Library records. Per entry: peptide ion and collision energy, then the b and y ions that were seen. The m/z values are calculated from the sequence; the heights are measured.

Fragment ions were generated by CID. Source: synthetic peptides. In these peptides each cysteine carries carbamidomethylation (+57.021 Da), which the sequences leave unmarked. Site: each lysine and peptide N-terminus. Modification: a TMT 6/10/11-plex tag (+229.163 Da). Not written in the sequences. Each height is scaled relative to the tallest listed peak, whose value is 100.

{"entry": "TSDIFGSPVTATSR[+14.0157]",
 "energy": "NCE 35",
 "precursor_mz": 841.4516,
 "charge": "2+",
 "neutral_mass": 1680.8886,
 "peaks": [[331.218, 6, "b1"], [418.250, 5, "b2"], [448.251, 2, "y4"], [533.277, 100, "b3"], [549.299, 3, "y5"], [646.361, 26, "b4"], [648.367, 1, "y6"], [745.420, 21, "y7"], [793.429, 23, "b5"], [832.452, 16, "y8"], [850.451, 9, "b6"], [889.474, 31, "y9"], [937.483, 34, "b7"], [1036.542, 41, "y10"], [1133.604, 12, "b9"], [1149.626, 74, "y11"], [1234.652, 4, "b10"], [1264.653, 7, "y12"], [1305.689, 4, "b11"], [1351.685, 14, "y13"], [1406.736, 2, "b12"], [1493.769, 3, "b13"]]}

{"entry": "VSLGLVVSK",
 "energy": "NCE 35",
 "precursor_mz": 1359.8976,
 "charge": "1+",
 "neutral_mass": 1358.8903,
 "peaks": [[416.271, 6, "b2"], [463.308, 19, "y2"], [529.355, 11, "b3"], [562.376, 22, "y3"], [586.376, 42, "b4"], [661.445, 16, "y4"], [699.460, 73, "b5"], [774.529, 6, "y5"], [798.529, 100, "b6"], [831.550, 26, "y6"], [897.597, 78, "b7"], [944.634, 17, "y7"], [984.629, 29, "b8"], [1031.666, 74, "y8"]]}

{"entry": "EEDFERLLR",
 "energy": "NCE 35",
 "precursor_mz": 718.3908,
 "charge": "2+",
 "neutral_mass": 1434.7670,
 "peaks": [[288.203, 3, "y2"], [359.213, 15, "b1"], [401.287, 12, "y3"], [417.253, 6, "y6²⁺"], [474.767, 3, "y7²⁺"], [488.255, 22, "b2"], [518.251, 6, "b6²⁺"], [539.288, 21, "y8²⁺"], [557.388, 26, "y4"], [574.793, 3, "b7²⁺"], [603.282, 100, "b3"], [631.335, 22, "b8²⁺"], [686.431, 10, "y5"], [750.351, 4, "b4"], [833.499, 67, "y6"], [879.393, 28, "b5"], [948.526, 14, "y7"], [1035.495, 6, "b6"], [1077.569, 11, "y8"], [1148.578, 3, "b7"], [1261.663, 22, "b8"]]}